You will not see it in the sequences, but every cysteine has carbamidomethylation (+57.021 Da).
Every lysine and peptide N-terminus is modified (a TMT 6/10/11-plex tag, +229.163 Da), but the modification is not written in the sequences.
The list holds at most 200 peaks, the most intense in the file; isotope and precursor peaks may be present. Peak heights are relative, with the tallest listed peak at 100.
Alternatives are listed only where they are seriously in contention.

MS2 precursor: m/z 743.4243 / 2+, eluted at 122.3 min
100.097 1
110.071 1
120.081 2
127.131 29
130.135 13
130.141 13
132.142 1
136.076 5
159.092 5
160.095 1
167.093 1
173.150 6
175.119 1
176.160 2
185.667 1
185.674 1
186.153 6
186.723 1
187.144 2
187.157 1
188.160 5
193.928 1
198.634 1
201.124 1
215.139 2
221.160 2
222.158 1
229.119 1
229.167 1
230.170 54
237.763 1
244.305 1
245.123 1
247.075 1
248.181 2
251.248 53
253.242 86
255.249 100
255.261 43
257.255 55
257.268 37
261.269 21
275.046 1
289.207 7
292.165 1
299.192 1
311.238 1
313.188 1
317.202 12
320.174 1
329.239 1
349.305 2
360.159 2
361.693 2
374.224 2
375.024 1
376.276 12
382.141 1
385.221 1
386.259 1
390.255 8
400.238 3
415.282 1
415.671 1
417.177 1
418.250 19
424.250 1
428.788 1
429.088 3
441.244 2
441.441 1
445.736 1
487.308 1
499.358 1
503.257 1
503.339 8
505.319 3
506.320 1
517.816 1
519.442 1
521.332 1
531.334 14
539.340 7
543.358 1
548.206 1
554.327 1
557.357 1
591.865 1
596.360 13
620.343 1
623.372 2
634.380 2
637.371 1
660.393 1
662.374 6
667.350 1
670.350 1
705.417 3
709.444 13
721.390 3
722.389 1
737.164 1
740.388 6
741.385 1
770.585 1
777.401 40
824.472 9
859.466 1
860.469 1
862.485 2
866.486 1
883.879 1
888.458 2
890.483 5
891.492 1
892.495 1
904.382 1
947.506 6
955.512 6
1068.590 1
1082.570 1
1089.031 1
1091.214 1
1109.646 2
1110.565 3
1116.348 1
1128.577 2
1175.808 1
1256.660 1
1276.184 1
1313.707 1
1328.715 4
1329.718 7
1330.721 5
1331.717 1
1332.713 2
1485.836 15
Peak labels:
* 230.17 = intact tag
* 777.40 = b5
* 127.13 = reporter
* 418.25 = b2
* 1485.84 = prec
* 531.33 = b3
* 130.14 = reporter
* 130.14 = reporter
* 709.44 = y4
* 596.36 = y3
* 317.20 = b1
* 376.28 = y1
* 824.47 = y5
* 503.34 = a3
* 390.26 = a2
* 539.34 = y2
* 289.21 = a1
* 947.51 = b7
* 662.37 = b4
* 955.51 = y6
* 890.48 = b6
* 136.08 = imm. Y
* 1110.57 = b8
* 400.24 = b2-H2O
* 634.38 = a4
* 862.49 = a6
* 360.16 = LMD internal
* 1068.59 = y7
* 1082.57 = a8
* 417.18 = MDLG internal
* 891.49 = b6 iso1
* 892.50 = b6 iso2
Likeliest peptide: STLMDLGYK
Est. probability: 0.99
Modified residues: only the fixed ones | Formula: C61[13C]8H114N12[15N]2O19S | Calculated mass: 1484.8314 Da | Cleavages seen: 8 of 8 | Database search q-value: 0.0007 | Protein match: Serine hydroxymethyltransferase (A0A3Q2EBC7) | Location: 338-346 | Organism: Cyprinodon variegatus | Observed mass: 1484.834 Da | Order taken from the database: none

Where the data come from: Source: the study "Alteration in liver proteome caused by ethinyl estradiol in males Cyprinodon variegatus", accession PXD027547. The sample comes from Cyprinodon variegatus. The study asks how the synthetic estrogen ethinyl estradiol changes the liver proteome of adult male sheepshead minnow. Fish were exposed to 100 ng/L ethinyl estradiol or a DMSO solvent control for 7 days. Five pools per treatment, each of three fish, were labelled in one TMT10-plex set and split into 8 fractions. The sample: run type: fraction series; material: liver; sex: male; TMT mix: 5 ethinyl estradiol 100 ng/L pools and 5 solvent control (DMSO) pools; time: 7 days exposure. Peptides were generated by digestion with trypsin. Which instrument? LTQ Orbitrap Elite.